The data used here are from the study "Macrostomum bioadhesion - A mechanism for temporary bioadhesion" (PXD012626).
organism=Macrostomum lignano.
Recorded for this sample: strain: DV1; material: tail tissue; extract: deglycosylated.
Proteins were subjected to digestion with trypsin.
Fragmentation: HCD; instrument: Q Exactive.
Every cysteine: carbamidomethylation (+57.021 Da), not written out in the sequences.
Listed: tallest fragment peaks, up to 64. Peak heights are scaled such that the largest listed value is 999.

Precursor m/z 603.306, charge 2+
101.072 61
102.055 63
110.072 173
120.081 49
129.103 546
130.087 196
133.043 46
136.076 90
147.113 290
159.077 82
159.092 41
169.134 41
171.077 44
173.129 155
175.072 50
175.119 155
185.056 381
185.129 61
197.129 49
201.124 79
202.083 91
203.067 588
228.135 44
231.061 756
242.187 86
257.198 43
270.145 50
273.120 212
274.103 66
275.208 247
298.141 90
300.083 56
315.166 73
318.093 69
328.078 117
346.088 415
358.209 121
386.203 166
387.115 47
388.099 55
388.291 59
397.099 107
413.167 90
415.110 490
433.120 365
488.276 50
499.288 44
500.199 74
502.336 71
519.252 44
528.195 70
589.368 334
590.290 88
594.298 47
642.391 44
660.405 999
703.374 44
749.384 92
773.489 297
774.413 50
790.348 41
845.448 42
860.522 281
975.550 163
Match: DDDSIASNLKK [99%]
Calculated mass: 1204.5935 Da
Matched intensity: 76%
Backbone bonds with an ion: 9 of 10
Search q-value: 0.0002
Matched peaks: y(1)-H2O (129.103), y(1)-NH3 (130.087), y(1) (147.113), internal-AS (159.077), internal-SI-CO (173.129), internal-IA (185.129), internal-SI (201.124), internal-SN (202.083), a(2) (203.067), internal-NL (228.135), b(2) (231.061), internal-LK (242.187), y(2)-H2O (257.198), internal-ASN (273.120), y(2) (275.208), internal-SNL (315.166), a(3) (318.093), b(3)-H2O (328.078), b(3) (346.088), internal-IASN (386.203), y(3) (388.291), b(4)-H2O (415.110), b(4) (433.120), y(9) 2+ (488.276), y(4) (502.336), b(5)-H2O (528.195), y(5) (589.368), parent-H2O 2+ (594.298), y(6)-H2O (642.391), y(6) (660.405), y(7) (773.489), y(8) (860.522), y(9) (975.550)